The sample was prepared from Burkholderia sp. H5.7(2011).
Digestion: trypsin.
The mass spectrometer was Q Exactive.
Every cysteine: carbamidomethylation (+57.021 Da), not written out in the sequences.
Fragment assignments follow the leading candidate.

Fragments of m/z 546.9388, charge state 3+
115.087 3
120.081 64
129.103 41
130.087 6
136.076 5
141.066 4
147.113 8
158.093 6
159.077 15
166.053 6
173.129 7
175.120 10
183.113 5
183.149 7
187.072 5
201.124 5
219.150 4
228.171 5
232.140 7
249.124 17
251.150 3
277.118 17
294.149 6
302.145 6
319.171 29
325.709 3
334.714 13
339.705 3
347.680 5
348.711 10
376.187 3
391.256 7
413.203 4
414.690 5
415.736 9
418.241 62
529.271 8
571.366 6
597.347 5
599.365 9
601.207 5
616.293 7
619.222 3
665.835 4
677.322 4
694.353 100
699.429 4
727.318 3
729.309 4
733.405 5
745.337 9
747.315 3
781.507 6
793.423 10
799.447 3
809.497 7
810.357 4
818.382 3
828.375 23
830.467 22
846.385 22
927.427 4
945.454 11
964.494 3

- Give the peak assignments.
    120.081 immonium F
  141.066 int TG-H2O
  158.093 y1-NH3
  159.077 int TG
  173.129 int TV-CO
  175.120 y1
  183.113 int TV-H2O
  201.124 int TV
  228.171 b2
  232.140 y2
  249.124 int FE-CO
  277.118 int FE
  302.145 y3-NH3
  319.171 y3
  347.680 y6^2+
  376.187 int VFE
  414.690 b8-H2O^2+
  418.241 y4
  529.271 y5-H2O
  616.293 b6
  677.322 y6-NH3
  694.353 y6
  745.337 b7
  793.423 y7
  828.375 b8-H2O
  846.385 b8
  945.454 b9

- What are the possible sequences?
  {"VKDTGDETVFEVSGR": 0.98}

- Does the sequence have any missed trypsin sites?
  Count: 1. Location: after K2.

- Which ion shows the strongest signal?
  At m/z 694.353 the ion is y6, which denotes the last 6 residues (FEVSGR), charge 1+.